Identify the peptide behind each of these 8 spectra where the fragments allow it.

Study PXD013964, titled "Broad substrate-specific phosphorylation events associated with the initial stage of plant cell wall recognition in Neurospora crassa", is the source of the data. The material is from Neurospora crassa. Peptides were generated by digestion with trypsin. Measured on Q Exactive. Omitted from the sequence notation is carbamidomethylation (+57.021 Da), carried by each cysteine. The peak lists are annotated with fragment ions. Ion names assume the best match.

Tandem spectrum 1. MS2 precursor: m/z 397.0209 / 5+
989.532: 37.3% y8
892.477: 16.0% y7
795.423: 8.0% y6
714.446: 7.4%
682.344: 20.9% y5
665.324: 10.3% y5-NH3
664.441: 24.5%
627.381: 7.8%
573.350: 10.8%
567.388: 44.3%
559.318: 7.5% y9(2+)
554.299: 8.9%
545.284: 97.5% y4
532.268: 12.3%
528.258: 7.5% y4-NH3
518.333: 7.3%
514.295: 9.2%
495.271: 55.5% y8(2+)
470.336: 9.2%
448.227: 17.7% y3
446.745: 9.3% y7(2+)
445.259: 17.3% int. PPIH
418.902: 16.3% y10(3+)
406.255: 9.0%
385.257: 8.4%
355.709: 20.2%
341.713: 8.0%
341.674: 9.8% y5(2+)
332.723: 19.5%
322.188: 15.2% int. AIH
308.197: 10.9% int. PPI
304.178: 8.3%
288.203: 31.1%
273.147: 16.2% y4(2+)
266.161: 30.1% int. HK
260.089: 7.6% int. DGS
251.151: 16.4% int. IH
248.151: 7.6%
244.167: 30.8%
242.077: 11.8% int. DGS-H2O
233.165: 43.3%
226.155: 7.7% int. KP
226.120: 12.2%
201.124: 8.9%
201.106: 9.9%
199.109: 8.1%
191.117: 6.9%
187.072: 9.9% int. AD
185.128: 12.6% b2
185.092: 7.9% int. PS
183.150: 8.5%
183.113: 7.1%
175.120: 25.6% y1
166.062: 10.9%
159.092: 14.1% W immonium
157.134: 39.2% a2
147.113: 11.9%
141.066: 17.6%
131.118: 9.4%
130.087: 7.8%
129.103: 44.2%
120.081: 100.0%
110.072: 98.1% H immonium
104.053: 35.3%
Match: LADGSVAIHKPPIHPSWR (99%)
Mods: none | Calculated mass: 1980.0694 Da | Mass error: -0.6 ppm | Explained intensity: 51% | Taxon: Neurospora crassa

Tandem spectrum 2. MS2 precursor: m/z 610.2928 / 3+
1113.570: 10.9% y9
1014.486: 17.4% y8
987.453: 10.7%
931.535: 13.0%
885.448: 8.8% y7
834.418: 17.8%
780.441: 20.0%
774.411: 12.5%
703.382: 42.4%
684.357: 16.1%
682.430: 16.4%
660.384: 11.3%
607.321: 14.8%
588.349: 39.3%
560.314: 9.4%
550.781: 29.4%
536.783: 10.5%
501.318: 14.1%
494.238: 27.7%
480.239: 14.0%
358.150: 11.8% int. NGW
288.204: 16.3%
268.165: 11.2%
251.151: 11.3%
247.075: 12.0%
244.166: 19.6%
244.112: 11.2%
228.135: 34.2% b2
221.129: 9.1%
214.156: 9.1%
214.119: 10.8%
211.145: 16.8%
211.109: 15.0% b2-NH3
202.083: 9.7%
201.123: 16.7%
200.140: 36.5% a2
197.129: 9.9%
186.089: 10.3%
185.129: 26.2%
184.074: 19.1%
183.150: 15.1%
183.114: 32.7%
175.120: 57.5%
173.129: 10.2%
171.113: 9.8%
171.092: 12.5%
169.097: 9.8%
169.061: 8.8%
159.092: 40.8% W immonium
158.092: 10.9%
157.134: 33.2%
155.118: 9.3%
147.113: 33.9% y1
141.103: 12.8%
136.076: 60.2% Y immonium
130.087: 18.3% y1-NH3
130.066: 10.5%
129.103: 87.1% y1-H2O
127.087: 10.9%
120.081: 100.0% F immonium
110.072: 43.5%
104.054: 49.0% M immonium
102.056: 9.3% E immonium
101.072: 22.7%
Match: LNMNGWVEEGNKYFK (90%)
Mods: none | Calculated mass: 1827.8614 Da | Mass error: -2.6 ppm | Explained intensity: 39% | Taxon: Neurospora crassa

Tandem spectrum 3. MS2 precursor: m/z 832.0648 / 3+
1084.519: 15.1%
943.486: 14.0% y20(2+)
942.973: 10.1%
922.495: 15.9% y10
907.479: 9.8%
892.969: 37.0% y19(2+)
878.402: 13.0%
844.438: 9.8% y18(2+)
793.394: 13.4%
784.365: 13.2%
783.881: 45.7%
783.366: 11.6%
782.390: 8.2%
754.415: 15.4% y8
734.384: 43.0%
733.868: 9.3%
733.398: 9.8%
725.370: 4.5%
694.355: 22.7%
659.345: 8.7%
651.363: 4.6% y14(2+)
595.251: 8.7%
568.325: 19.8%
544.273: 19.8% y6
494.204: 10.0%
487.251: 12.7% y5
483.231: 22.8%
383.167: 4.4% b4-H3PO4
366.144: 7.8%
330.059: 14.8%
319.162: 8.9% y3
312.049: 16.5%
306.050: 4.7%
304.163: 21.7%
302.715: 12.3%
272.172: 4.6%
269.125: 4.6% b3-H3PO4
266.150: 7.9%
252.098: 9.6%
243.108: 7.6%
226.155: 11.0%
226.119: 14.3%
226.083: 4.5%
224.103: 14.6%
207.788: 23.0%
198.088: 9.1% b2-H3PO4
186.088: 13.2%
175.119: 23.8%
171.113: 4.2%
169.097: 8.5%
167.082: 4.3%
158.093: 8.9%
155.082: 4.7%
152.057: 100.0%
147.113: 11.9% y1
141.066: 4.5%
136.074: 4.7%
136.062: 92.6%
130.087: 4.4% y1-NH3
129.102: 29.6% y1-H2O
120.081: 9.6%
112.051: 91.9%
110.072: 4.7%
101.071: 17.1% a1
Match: QS[Phospho]ANQTPSNQGPGPKPAPIGPAGDK (80%); or QSANQT[Phospho]PSNQGPGPKPAPIGPAGDK (15%)
Taxon: Neurospora crassa

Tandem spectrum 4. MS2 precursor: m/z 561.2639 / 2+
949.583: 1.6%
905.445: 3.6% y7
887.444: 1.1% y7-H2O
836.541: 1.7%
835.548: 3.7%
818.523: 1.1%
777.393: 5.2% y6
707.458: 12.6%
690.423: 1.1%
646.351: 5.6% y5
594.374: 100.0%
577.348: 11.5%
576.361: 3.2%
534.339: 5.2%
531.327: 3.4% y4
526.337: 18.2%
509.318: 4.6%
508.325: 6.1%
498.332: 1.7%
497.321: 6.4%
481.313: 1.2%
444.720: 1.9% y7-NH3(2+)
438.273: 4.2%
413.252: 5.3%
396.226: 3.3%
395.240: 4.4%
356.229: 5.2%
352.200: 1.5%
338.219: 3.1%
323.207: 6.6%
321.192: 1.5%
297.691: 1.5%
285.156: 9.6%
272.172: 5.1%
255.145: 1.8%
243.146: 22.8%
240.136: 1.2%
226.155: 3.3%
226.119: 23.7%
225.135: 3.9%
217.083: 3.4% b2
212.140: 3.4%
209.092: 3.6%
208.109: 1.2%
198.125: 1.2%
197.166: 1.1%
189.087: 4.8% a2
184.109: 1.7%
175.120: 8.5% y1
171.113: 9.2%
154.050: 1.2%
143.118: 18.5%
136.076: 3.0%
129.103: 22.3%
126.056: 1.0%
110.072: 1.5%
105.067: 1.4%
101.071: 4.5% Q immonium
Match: SEQMDEVKR (90%)
Mods: none | Calculated mass: 1120.5183 Da | Mass error: -4.5 ppm | Explained intensity: 11% | Taxon: Neurospora crassa

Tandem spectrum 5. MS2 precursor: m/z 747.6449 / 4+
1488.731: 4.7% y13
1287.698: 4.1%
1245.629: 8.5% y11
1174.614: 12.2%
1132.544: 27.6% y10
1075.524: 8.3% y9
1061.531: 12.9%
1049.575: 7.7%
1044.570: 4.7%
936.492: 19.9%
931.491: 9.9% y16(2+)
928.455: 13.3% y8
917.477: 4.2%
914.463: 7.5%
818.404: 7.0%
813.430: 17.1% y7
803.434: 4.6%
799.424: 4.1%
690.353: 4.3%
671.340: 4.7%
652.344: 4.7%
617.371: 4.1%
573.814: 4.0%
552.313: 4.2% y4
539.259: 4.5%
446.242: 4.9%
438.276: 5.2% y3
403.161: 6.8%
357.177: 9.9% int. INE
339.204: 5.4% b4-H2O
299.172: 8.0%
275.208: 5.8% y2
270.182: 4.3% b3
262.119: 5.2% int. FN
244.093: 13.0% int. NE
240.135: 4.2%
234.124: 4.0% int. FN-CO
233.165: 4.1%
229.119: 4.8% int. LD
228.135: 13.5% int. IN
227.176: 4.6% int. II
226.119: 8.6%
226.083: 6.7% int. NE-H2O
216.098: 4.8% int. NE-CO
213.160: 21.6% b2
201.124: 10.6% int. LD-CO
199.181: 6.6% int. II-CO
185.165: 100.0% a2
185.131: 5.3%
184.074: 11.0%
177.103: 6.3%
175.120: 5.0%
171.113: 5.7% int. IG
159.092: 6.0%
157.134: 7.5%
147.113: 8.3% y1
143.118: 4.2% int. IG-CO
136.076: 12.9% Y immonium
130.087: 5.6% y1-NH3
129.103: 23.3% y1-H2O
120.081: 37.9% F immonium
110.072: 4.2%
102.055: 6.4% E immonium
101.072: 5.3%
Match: VIGSVGAGEKLDFIINELGFDGGFNYKK (90%)
Mods: none | Calculated mass: 2986.5440 Da | Mass error: +2.2 ppm | Explained intensity: 68% | Taxon: Neurospora crassa

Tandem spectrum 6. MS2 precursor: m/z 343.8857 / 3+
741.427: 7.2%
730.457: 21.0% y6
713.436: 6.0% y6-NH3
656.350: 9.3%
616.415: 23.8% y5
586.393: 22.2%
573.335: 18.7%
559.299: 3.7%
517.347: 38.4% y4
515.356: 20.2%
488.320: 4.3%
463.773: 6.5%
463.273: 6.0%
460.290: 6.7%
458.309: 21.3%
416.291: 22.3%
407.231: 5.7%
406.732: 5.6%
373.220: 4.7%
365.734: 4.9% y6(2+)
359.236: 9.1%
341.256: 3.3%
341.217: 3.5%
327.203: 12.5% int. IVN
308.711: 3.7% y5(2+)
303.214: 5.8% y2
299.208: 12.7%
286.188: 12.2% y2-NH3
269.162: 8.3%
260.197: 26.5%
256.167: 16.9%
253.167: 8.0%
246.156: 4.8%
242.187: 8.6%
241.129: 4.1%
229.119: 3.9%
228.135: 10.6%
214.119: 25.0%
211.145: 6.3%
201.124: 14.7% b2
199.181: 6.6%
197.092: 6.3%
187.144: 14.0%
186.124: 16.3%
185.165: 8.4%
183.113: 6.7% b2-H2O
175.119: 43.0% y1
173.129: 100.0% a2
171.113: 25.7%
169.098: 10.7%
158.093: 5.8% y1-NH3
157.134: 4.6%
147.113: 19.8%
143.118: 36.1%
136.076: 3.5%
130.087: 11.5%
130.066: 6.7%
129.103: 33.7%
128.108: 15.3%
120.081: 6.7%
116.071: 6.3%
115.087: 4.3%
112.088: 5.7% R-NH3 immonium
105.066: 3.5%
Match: SIVNVTIKR (99%)
Mods: none | Calculated mass: 1028.6342 Da | Mass error: +1.0 ppm | Explained intensity: 35% | Taxon: Neurospora crassa

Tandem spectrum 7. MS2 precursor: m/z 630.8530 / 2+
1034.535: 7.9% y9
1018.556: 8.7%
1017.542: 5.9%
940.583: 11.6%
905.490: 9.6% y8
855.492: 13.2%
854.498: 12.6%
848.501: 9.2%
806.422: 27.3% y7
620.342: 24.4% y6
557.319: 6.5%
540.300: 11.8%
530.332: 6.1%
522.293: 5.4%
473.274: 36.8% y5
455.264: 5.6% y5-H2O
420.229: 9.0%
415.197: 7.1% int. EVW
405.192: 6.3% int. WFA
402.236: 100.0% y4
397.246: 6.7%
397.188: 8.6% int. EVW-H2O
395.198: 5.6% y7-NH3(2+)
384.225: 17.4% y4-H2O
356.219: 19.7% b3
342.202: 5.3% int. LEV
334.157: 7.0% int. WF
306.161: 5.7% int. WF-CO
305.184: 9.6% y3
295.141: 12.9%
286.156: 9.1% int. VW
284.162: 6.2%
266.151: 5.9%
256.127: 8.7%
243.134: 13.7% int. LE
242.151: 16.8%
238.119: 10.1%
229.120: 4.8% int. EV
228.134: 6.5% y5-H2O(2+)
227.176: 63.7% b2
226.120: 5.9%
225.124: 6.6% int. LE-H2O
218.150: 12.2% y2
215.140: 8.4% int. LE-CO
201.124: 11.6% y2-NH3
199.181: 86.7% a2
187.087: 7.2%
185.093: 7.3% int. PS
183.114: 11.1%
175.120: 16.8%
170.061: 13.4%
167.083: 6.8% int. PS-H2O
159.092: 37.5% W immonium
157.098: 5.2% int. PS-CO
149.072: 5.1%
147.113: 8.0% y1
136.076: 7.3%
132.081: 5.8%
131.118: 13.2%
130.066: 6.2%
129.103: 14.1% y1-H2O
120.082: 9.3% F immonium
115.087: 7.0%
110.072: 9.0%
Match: LLEVWFAPSAK (99%)
Mods: none | Calculated mass: 1259.6914 Da | Mass error: +0.0 ppm | Explained intensity: 69% | Taxon: Neurospora crassa

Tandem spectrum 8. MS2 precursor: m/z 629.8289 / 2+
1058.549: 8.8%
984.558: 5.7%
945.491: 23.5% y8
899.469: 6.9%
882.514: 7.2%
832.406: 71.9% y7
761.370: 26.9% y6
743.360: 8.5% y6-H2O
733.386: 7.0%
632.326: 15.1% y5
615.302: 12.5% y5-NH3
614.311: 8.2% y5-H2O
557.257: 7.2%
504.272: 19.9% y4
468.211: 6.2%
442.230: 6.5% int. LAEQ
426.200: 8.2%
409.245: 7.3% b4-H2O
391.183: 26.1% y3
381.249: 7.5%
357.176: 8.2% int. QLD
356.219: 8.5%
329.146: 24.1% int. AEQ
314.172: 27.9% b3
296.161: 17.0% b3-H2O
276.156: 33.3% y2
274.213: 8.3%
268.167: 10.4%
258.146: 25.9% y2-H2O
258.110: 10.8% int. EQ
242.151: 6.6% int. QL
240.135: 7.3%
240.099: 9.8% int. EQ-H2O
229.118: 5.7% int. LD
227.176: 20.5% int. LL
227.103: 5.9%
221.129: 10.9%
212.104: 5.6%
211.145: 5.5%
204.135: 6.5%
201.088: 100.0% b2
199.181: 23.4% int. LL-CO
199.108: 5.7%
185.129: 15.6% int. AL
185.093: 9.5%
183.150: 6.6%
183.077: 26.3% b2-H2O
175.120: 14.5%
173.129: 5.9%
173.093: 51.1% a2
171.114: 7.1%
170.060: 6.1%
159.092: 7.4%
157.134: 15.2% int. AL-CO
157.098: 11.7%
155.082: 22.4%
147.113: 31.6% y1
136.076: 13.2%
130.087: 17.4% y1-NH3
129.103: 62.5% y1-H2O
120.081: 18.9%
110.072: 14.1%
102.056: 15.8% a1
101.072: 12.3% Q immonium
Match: EALLAEQLDEK (99%)
Mods: none | Calculated mass: 1257.6452 Da | Mass error: -1.6 ppm | Explained intensity: 74% | Taxon: Neurospora crassa